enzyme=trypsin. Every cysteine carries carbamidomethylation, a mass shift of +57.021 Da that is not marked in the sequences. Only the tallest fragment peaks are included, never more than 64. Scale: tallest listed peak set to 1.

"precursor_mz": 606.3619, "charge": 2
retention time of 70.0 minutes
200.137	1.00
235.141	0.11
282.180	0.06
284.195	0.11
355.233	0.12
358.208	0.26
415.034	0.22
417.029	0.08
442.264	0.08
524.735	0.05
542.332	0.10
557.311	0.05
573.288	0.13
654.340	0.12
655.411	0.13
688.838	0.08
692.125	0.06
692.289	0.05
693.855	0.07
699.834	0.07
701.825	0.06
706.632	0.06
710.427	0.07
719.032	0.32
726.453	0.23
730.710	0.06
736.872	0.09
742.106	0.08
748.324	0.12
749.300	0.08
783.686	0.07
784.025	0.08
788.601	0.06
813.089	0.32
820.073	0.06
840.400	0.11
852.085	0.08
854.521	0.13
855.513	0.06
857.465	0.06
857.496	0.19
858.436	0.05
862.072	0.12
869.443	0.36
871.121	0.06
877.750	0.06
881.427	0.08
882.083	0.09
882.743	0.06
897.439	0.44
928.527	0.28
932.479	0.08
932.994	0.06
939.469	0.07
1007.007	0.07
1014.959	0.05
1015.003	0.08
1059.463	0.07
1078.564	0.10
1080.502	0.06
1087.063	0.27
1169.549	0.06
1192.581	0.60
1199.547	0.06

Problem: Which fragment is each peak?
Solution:
mz,ion
358.208,y_3
542.332,y_5
655.411,y_6
726.453,y_7
857.496,y_8
928.527,y_9
284.195,b_3
355.233,b_4
557.311,b_6
854.521,b_9

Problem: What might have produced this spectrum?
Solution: GIIAMALALNPK
Reliability: 0.99